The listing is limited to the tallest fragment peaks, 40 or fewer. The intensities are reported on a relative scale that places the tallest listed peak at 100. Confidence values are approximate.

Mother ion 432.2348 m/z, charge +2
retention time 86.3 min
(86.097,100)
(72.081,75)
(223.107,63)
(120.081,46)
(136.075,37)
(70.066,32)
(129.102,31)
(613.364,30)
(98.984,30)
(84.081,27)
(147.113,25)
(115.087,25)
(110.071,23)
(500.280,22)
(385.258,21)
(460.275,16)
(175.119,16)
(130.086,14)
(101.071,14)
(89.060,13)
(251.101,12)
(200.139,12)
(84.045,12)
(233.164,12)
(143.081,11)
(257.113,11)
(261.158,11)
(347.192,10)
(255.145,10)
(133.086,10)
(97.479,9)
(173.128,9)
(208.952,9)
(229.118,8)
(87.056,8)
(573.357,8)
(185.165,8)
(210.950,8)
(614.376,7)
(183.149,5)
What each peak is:
m/z 70.066: imm P
m/z 86.097: imm L/I
m/z 136.075: imm Y
m/z 175.119: y1
m/z 223.107: a2
m/z 229.118: internal LD
m/z 251.101: b2
m/z 255.145: y2-NH3
m/z 385.258: y3
m/z 500.280: y4
m/z 613.364: y5
Sequences that fit:
* SYLDLPR (0.98)
Calculated mass: 862.4549 Da | Bonds covered: 4 of 6 | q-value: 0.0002 | Species: Saccharomyces cerevisiae | Neutral mass: 862.455 Da

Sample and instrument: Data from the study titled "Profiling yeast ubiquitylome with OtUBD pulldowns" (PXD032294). The biological material was derived from Saccharomyces cerevisiae. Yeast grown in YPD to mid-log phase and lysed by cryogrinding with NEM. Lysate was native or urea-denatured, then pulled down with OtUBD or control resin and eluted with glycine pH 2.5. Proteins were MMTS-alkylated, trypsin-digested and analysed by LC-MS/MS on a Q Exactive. The sample: material: whole cell lysate, affinity pulldown eluate; medium: YPD; time: mid-exponential phase. Proteins were cut into peptides with trypsin. Spectrometer: Q Exactive.